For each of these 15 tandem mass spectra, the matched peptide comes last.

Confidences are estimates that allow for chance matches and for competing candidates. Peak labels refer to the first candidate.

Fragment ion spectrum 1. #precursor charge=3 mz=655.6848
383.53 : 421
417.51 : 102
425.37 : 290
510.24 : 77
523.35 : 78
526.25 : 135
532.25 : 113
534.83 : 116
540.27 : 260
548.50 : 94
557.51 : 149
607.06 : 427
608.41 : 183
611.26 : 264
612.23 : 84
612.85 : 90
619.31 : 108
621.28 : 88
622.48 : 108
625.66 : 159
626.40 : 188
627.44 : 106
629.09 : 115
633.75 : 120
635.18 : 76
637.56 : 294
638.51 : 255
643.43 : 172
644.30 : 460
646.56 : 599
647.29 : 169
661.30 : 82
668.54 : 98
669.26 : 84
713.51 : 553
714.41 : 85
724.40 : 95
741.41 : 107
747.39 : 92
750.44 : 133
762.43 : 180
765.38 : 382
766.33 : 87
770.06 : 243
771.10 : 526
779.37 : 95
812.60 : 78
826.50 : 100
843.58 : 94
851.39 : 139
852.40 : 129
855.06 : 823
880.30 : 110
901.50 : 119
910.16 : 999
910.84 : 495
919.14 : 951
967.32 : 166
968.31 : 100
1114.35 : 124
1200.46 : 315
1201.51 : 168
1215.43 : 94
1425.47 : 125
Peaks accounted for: 425.37 = y3, 668.54 = y5, 765.38 = y6, 383.53 = y6++, 880.30 = y7, 967.32 = y8, 1114.35 = y9, 1215.43 = y10, 608.41 = y10++, 770.06 = y13++, 826.50 = y14++, 855.06 = y15++, 919.14 = y16++, 637.56 = b6, 750.44 = b7, 851.39 = b8, 1200.46 = b11, 771.10 = b14++, 910.16 = b16++, 747.39 = y6-H2O, 523.35 = b5-NH3, 619.31 = b6-H2O, 417.51 = b8-H2O++, 843.58 = b15-H2O++, 540.27 = y4 or b5, 713.51 = y12++ or b13++, 766.33 = y6 isotope, 968.31 = y8 isotope, 1201.51 = b11 isotope
Match: KQGLLPLTFSDPKDYDK
Probability correct: 99%
PTMs: none
Molecular formula: C90H141N21O28
Precursor mass error: +3.6 ppm
Bond coverage: 13 of 16
Measured neutral mass: 1964.033 Da
Residues the ladder does not order: L5-P6, K13-D14, Y15-D16

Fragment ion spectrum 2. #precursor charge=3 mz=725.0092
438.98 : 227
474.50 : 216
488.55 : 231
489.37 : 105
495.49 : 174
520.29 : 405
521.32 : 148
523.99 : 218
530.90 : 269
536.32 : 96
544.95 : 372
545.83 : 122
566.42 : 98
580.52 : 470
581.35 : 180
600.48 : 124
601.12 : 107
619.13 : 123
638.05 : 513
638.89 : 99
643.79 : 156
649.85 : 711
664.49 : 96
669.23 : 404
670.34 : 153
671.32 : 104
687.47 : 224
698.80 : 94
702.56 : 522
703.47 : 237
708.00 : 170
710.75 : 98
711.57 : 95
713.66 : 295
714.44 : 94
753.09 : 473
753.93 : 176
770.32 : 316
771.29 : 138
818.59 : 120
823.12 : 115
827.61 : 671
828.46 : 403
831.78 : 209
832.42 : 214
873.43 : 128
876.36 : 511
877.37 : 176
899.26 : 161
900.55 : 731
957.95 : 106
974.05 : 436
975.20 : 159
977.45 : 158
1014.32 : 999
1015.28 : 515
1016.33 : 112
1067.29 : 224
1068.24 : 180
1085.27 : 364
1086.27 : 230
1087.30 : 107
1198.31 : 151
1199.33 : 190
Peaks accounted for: 520.29 = y4, 669.23 = y5, 770.32 = y6, 899.26 = y7, 1014.32 = y8, 1085.27 = y9, 876.36 = b7, 544.95 = b9++, 580.52 = b10++, 638.05 = b11++, 702.56 = b12++, 753.09 = b13++, 827.61 = b14++, 521.32 = y4 isotope, 670.34 = y5 isotope, 771.29 = y6 isotope, 877.37 = b7 isotope, 1015.28 = y8 isotope, 1086.27 = y9 isotope
Match: RKETVC(+45.99)IVLADETC(+45.99)PFEK
Probability correct: 90%
PTMs: methylthio (MMTS) blocking on C6 and methylthio (MMTS) blocking on C14
Molecular formula: C92H153N23O29S4
Precursor mass error: -1.4 ppm
Bond coverage: 7 of 17
Measured neutral mass: 2172.006 Da
Residues the ladder does not order: R1-I7, V8-L9, P15-K18

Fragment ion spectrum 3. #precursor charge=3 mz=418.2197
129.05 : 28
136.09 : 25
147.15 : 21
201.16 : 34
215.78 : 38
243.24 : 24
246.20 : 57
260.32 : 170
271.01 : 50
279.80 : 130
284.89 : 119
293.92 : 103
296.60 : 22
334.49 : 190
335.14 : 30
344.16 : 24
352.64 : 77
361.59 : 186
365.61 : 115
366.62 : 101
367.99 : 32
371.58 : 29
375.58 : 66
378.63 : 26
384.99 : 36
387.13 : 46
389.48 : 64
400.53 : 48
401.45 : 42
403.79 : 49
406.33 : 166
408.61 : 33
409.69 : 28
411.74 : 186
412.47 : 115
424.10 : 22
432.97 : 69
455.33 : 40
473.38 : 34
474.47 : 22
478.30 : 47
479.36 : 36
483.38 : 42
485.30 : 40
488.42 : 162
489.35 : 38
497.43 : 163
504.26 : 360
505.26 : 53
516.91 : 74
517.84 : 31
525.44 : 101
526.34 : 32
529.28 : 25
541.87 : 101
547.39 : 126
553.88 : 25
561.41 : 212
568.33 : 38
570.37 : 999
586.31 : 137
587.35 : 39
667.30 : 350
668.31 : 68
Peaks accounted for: 147.15 = y1, 260.32 = y2, 504.26 = y4, 667.30 = y5, 334.49 = y5++, 541.87 = y9++, 361.59 = y9+++, 570.37 = y10++, 485.30 = b5, 586.31 = b6, 293.92 = b6++, 497.43 = b9++, 561.41 = y10-H2O++, 284.89 = b6-H2O++, 488.42 = b9-H2O++, 412.47 = precursor-H2O+++, 136.09 = immonium Y, 505.26 = y4 isotope, 587.35 = b6 isotope, 668.31 = y5 isotope
Match: LGKDATYDEIK
Probability correct: 99%
PTMs: none
Molecular formula: C55H89N13O20
Precursor mass error: +2.1 ppm
Bond coverage: 7 of 10
Measured neutral mass: 1251.637 Da
Residues the ladder does not order: K3-A5, D8-E9

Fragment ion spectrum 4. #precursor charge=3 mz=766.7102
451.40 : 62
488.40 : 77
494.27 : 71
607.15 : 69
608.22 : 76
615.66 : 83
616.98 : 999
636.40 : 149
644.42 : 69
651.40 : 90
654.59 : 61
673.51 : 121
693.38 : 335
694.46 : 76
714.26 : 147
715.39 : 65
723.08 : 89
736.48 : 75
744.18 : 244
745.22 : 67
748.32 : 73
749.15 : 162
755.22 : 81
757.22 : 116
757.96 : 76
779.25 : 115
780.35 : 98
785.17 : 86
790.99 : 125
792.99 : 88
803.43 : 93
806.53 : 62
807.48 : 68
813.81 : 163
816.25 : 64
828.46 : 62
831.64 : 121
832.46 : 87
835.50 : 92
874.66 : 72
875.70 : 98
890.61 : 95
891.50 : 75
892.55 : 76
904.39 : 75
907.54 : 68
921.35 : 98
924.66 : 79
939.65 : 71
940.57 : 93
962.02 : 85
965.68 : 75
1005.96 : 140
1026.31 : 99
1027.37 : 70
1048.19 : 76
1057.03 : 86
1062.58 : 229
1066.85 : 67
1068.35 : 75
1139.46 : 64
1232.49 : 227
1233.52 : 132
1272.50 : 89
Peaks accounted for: 451.40 = y3, 636.40 = y5, 693.38 = y6, 806.53 = y7, 921.35 = y8, 792.99 = y14++, 1057.03 = y19++, 714.26 = b7, 785.17 = b8, 615.66 = b12++, 803.43 = b15++, 924.66 = b18++, 1005.96 = b19++, 1062.58 = b20++, 904.39 = y8-NH3, 940.57 = y17-H2O++, 757.22 = y13++ or a8, 694.46 = y6 isotope, 715.39 = b7 isotope
Match: NASQEAIASMNLFDLGGQYLR
Probability correct: 90%
PTMs: none
Molecular formula: C99H156N28O33S
Precursor mass error: -1.0 ppm
Bond coverage: 11 of 20
Measured neutral mass: 2297.109 Da
Residues the ladder does not order: N1-A2, S3-I7, S9-L12, G17-Q18

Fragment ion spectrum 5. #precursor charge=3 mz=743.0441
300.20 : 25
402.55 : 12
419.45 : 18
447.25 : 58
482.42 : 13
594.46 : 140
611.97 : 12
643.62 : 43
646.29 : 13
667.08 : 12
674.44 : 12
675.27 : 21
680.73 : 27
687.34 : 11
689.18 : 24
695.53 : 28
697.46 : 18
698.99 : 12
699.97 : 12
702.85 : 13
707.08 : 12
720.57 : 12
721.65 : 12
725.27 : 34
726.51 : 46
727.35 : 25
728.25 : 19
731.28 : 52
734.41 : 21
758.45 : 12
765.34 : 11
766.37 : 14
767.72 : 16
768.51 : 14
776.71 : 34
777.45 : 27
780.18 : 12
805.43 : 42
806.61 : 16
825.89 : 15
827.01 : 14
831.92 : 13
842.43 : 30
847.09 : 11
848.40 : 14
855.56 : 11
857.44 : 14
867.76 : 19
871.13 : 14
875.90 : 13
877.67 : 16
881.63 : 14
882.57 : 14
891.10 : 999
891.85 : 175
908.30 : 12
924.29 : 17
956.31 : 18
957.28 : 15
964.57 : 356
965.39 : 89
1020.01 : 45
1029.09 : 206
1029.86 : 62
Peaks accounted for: 805.43 = y7, 726.51 = y13++, 842.43 = y15++, 891.10 = y16++, 594.46 = y16+++, 964.57 = y17++, 643.62 = y17+++, 1029.09 = y18++, 300.20 = b3, 447.25 = b4, 675.27 = b6, 1020.01 = y18-H2O++, 806.61 = y7 isotope
Match: GIEFPMTDLDTMAPILTPHK
Probability correct: 99%
PTMs: none
Molecular formula: C100H159N23O30S2
Precursor mass error: +1.8 ppm
Bond coverage: 7 of 19
Measured neutral mass: 2226.110 Da
Residues the ladder does not order: G1-I2, D8-A13, P14-K20

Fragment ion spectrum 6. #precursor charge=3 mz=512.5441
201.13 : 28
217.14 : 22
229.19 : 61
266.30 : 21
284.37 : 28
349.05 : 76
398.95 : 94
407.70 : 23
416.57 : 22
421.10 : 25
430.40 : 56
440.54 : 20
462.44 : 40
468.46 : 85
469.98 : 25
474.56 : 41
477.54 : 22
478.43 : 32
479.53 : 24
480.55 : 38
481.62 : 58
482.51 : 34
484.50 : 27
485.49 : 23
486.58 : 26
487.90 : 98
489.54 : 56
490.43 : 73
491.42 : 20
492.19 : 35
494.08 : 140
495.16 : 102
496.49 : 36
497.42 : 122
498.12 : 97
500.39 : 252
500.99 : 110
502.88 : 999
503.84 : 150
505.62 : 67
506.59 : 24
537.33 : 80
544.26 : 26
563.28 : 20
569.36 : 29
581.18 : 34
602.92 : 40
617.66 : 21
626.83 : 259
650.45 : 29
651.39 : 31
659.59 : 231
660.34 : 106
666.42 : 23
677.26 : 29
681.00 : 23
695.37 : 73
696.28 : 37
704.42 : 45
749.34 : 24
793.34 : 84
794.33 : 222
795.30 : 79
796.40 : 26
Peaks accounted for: 398.95 = y3, 677.26 = y5, 581.18 = b5, 487.90 = b8++, 626.83 = b10++, 563.28 = b5-H2O
Match: DGRDHDYDYDHK
Probability correct: 99%
PTMs: none
Molecular formula: C64H86N20O25
Precursor mass error: +2.1 ppm
Bond coverage: 5 of 11
Measured neutral mass: 1534.610 Da
Residues the ladder does not order: D1-H5, D6-Y7, H11-K12

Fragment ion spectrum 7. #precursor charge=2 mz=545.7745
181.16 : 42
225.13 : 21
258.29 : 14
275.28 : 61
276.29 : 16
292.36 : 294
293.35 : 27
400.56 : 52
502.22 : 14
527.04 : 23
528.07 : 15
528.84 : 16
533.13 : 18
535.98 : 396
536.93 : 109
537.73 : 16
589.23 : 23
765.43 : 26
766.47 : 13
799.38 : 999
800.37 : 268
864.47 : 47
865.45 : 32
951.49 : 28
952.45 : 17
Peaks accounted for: 799.38 = y7, 800.37 = y7 isotope
Match: YQPISEEPK
Probability correct: 90%
PTMs: none
Molecular formula: C49H75N11O17
Precursor mass error: +0.2 ppm
Bond coverage: 1 of 8
Measured neutral mass: 1089.534 Da
Residues the ladder does not order: Y1-Q2, P3-K9

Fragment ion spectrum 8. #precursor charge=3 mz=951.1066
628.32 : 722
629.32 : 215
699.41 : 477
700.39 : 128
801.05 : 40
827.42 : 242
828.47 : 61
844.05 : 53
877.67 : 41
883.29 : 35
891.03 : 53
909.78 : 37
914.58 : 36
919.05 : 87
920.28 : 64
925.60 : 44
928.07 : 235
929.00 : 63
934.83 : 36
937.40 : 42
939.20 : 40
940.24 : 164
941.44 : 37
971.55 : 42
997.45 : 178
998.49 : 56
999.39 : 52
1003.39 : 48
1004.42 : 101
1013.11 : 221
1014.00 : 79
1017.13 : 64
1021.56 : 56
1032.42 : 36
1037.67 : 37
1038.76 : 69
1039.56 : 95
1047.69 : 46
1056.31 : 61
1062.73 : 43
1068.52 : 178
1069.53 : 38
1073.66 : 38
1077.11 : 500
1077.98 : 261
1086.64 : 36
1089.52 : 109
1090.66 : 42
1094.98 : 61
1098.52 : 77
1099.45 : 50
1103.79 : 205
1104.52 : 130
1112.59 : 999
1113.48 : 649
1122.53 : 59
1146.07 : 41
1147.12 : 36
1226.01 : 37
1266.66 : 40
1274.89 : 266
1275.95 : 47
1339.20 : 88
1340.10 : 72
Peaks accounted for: 628.32 = y5, 699.41 = y6, 827.42 = y7, 997.45 = y9, 1098.52 = y10, 1122.53 = b9, 928.07 = b15++, 1013.11 = b17++, 1077.11 = b18++, 1112.59 = b19++, 1274.89 = b22++, 1339.20 = b23++, 1104.52 = b9-H2O, 919.05 = b15-H2O++, 1004.42 = b17-NH3++ or b17-H2O++, 629.32 = y5 isotope, 700.39 = y6 isotope, 828.47 = y7 isotope, 998.49 = y9 isotope, 1099.45 = y10 isotope
Match: NWNHITDQIGMFC(+45.99)FTGLQAPQVER
Probability correct: 90%
PTMs: methylthio (MMTS) blocking on C13
Molecular formula: C125H187N35O36S3
Precursor mass error: -2.1 ppm
Bond coverage: 8 of 23
Measured neutral mass: 2850.298 Da
Residues the ladder does not order: N1-I9, G10-F14, G16-L17, P20-V22

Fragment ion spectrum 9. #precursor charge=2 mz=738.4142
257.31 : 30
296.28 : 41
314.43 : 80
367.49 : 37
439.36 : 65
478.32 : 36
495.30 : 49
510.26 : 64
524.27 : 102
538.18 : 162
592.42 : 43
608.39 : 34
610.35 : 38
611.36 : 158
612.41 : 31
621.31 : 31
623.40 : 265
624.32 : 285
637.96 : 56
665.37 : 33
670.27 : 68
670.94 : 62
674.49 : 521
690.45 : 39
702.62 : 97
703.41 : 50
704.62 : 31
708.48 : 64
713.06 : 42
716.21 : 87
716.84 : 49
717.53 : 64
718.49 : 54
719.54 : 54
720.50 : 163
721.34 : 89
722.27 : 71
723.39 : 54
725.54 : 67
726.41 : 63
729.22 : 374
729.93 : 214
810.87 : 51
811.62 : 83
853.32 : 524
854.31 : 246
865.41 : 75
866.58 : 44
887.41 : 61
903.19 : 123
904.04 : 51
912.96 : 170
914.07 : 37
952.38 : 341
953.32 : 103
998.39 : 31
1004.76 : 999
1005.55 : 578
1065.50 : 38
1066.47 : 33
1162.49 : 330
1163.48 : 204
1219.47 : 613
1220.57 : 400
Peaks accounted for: 510.26 = y4, 611.36 = y5, 853.32 = y7, 952.38 = y8, 1065.50 = y9, 1162.49 = y10, 1219.47 = y11, 610.35 = y11++, 674.49 = y12++, 702.62 = y13++, 524.27 = b6, 623.40 = b7, 865.41 = b9, 729.22 = precursor-H2O++, 612.41 = y5 isotope, 854.31 = y7 isotope, 866.58 = b9 isotope, 953.32 = y8 isotope, 1163.48 = y10 isotope, 1220.57 = y11 isotope
Match: AGKGPIVLETATYR
Probability correct: 99%
PTMs: none
Molecular formula: C66H110N18O20
Precursor mass error: -0.4 ppm
Bond coverage: 9 of 13
Measured neutral mass: 1474.814 Da
Residues the ladder does not order: L8-E9, A11-R14

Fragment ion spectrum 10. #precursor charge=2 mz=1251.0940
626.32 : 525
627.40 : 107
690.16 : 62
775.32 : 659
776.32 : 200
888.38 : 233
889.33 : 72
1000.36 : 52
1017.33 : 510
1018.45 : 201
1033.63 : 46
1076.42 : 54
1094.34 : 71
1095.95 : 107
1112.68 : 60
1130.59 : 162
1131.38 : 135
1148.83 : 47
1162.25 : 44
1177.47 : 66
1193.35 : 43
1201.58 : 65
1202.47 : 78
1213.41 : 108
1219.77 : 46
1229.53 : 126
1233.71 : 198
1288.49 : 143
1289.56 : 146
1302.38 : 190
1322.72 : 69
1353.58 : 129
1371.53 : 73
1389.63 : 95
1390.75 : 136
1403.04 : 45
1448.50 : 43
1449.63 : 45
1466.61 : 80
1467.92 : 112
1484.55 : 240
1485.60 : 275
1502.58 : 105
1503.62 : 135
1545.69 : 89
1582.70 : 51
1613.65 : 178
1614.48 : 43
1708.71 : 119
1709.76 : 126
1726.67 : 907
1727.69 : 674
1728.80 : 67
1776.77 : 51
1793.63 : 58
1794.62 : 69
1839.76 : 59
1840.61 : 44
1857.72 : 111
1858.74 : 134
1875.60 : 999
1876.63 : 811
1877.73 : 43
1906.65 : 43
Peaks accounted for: 626.32 = y5, 775.32 = y6, 888.38 = y7, 1017.33 = y8, 1130.59 = y9, 1201.58 = y10, 1288.49 = y11, 1389.63 = y12, 1502.58 = y13, 1793.63 = y15, 1906.65 = y16, 1213.41 = b10, 1484.55 = b13, 1613.65 = b14, 1726.67 = b15, 1875.60 = b16, 1000.36 = y8-NH3, 1485.60 = y13-NH3, 1776.77 = y15-NH3, 690.16 = b6-H2O, 1094.34 = b9-H2O, 1353.58 = b12-H2O, 1466.61 = b13-H2O, 1708.71 = b15-H2O, 1857.72 = b16-H2O, 627.40 = y5 isotope, 776.32 = y6 isotope, 889.33 = y7 isotope, 1018.45 = y8 isotope, 1614.48 = b14 isotope, 1727.69 = b15 isotope, 1794.62 = y15 isotope, 1876.63 = b16 isotope
Match: DYQTSIQYLTSAIELC(+45.99)PWAPR
Probability correct: 99%
PTMs: methylthio (MMTS) blocking on C16
Molecular formula: C112H169N27O34S2
Precursor mass error: -1.3 ppm
Bond coverage: 11 of 20
Measured neutral mass: 2500.173 Da
Residues the ladder does not order: D1-S5, Q7-Y8, P17-R21

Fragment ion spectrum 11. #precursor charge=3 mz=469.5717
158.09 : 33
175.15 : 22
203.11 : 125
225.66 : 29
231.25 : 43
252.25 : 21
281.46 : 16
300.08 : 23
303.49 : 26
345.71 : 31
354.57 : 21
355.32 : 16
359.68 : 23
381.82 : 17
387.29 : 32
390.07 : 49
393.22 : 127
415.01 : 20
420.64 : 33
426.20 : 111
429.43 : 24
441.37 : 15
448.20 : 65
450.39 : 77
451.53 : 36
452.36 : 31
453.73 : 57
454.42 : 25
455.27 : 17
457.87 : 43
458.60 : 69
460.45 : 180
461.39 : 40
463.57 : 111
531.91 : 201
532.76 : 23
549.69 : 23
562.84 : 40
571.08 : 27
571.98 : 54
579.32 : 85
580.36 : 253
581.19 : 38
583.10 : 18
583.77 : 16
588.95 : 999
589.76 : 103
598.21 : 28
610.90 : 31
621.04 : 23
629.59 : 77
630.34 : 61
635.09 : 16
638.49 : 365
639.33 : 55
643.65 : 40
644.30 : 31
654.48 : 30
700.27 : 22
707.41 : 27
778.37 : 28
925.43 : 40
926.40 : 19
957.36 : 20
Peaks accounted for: 175.15 = y1, 450.39 = y3, 579.32 = y4, 707.41 = y5, 778.37 = y6, 463.57 = y7++, 531.91 = y8++, 588.95 = y9++, 393.22 = y9+++, 638.49 = y10++, 426.20 = y10+++, 231.25 = b2, 700.27 = b6, 203.11 = a2
Match: MVNHFAQEFKR
Probability correct: 99%
PTMs: none
Molecular formula: C63H95N19O16S
Precursor mass error: +0.6 ppm
Bond coverage: 9 of 10
Measured neutral mass: 1405.693 Da
Residues the ladder does not order: F9-K10

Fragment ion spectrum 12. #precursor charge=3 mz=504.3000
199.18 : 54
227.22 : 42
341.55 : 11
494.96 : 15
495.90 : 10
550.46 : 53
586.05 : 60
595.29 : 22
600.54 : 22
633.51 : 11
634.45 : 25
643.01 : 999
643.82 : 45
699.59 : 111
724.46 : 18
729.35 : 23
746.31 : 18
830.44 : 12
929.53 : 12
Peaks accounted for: 729.35 = y6, 830.44 = y7, 929.53 = y8, 550.46 = y10++, 586.05 = y11++, 643.01 = y12++, 699.59 = y13++, 227.22 = b2, 199.18 = a2
Match: IINAGLVTPDELKK
Probability correct: 99%
PTMs: none
Molecular formula: C68H119N17O21
Precursor mass error: +1.0 ppm
Bond coverage: 7 of 13
Measured neutral mass: 1509.878 Da
Residues the ladder does not order: G5-L6, P9-K14

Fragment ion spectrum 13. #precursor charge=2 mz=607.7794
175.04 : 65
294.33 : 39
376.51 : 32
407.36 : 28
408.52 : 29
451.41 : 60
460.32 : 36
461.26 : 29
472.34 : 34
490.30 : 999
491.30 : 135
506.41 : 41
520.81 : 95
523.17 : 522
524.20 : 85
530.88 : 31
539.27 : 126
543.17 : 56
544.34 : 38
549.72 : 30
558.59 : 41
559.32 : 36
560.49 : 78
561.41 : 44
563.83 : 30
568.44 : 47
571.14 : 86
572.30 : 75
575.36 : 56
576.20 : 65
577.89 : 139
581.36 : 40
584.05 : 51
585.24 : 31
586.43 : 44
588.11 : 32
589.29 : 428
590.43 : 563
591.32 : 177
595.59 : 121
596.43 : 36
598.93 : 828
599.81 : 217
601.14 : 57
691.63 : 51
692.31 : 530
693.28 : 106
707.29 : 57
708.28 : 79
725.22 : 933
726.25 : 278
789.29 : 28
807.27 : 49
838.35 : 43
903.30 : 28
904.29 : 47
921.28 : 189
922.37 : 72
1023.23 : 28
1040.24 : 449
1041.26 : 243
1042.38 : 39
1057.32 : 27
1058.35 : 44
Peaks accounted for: 175.04 = y1, 490.30 = y4, 692.31 = y6, 807.27 = y7, 921.28 = y8, 539.27 = y9++, 523.17 = b4, 725.22 = b6, 838.35 = b7, 1040.24 = b9, 520.81 = b9++, 588.11 = y5-NH3, 789.29 = y7-H2O, 903.30 = y8-H2O, 904.29 = y8-NH3, 707.29 = b6-H2O, 708.28 = b6-NH3, 598.93 = precursor-H2O++, 491.30 = y4 isotope, 524.20 = b4 isotope, 693.28 = y6 isotope, 726.25 = b6 isotope, 922.37 = y8 isotope, 1041.26 = b9 isotope
Match: HRNDSDLSDR
Probability correct: 99%
PTMs: none
Molecular formula: C46H75N19O20
Precursor mass error: +0.6 ppm
Bond coverage: 7 of 9
Measured neutral mass: 1213.544 Da
Residues the ladder does not order: S5-D6, S8-D9

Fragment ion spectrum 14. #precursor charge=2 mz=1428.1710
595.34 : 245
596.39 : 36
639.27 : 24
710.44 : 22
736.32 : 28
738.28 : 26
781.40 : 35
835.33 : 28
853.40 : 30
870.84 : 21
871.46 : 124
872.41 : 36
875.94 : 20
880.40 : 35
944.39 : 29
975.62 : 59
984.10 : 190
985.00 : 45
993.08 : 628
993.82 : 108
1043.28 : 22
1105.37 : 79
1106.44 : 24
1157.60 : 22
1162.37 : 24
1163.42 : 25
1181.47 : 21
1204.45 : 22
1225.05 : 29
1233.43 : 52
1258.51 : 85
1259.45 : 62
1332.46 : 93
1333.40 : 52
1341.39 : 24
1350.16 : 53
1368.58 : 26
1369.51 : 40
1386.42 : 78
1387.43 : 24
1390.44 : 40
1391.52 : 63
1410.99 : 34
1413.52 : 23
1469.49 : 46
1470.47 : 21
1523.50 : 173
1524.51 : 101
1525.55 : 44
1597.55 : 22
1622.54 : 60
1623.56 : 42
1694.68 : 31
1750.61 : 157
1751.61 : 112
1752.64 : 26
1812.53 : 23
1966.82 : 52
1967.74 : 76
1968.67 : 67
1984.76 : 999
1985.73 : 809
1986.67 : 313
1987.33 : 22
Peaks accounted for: 595.34 = y5, 781.40 = y7, 880.40 = y8, 1043.28 = y9, 1157.60 = y10, 1258.51 = y11, 1386.42 = y12, 1523.50 = y13, 1622.54 = y14, 1750.61 = y16, 875.94 = y16++, 944.39 = y17++, 1984.76 = y18, 993.08 = y18++, 1181.47 = y21++, 1225.05 = y22++, 1350.16 = y24++, 871.46 = b8, 1105.37 = b10, 1162.37 = b11, 1233.43 = b12, 1332.46 = b13, 1469.49 = b14, 1597.55 = b15, 1812.53 = b17, 1368.58 = y12-H2O, 1966.82 = y18-H2O, 1967.74 = y18-NH3, 984.10 = y18-H2O++, 639.27 = b6-H2O, 738.28 = b7-H2O, 853.40 = b8-H2O, 596.39 = y5 isotope, 872.41 = b8 isotope, 1106.44 = b10 isotope, 1259.45 = y11 isotope, 1333.40 = b13 isotope, 1387.43 = y12 isotope, 1470.47 = b14 isotope, 1524.51 = y13 isotope, 1623.56 = y14 isotope, 1751.61 = y16 isotope, 1968.67 = y18-NH3 isotope, 1985.73 = y18 isotope
Match: VGSYSYVDPHGAVHQTNYVADSLGYR
Probability correct: 99%
PTMs: none
Molecular formula: C127H183N35O41
Precursor mass error: -1.3 ppm
Bond coverage: 16 of 25
Measured neutral mass: 2854.327 Da
Residues the ladder does not order: V1-G2, S3-Y4, Y6-D8, A20-D21, S22-R26

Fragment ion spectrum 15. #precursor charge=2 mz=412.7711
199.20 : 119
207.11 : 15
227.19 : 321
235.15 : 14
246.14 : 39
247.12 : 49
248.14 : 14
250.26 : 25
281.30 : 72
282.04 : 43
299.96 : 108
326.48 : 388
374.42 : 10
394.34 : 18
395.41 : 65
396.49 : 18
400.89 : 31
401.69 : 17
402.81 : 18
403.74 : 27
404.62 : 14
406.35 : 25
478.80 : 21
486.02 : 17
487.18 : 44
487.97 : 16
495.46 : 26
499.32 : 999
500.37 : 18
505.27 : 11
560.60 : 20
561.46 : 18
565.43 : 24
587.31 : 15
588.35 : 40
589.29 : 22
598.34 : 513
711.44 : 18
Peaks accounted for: 499.32 = y5, 250.26 = y5++, 598.34 = y6, 299.96 = y6++, 227.19 = b2, 199.20 = a2, 395.41 = a4, 403.74 = precursor-H2O++, 500.37 = y5 isotope
Match: ILVPAGVR
Probability correct: 90%
PTMs: none
Molecular formula: C38H69N11O9
Precursor mass error: -0.4 ppm
Bond coverage: 2 of 7
Measured neutral mass: 823.528 Da
Residues the ladder does not order: P4-R8

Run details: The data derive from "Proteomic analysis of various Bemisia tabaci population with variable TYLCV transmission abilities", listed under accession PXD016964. Material from Bemisia tabaci was analysed. Experimental condition: material: whole adult insects; medium: cotton seedlings. Enzyme used for proteolysis: trypsin. Instrument | LTQ Orbitrap Velos. Fragment tolerance: 0.5 m/z.